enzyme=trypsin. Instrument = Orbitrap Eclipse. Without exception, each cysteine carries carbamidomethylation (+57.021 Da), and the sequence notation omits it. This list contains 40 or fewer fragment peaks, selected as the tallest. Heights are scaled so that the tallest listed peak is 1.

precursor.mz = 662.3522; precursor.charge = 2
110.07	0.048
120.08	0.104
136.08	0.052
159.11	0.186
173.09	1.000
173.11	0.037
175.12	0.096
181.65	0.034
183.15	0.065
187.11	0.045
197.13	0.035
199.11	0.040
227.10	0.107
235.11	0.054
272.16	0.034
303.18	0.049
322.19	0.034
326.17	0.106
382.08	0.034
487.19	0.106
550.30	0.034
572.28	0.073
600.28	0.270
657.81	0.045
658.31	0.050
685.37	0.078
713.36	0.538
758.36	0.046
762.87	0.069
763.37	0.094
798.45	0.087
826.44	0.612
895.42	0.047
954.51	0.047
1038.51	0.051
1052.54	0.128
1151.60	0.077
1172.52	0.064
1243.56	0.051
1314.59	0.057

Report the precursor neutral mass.
Take the m/z, subtract 1.00728, multiply what remains by 2, and you get 1322.690 Da.

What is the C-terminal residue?
G, that is, glycine.

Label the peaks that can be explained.
173.09 y2+ +PG, 272.16 y3+ +V, 487.19 b4+, 600.28 b5+ +L, 713.36 b6+ +L, 826.44 b7+ +I, 1052.54 b9+ +PE, 1151.60 b10+ +V, 572.28 a5+, 685.37 a6+, 798.45 a7+, 197.13 VP internal, 199.11 PE-CO internal, 227.10 PE internal, 322.19 AHL internal, 326.17 PEV internal, 110.07 H immonium, 136.08 Y immonium

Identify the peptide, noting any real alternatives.
YDAHLLIPEVPG
Confidence in the match: confident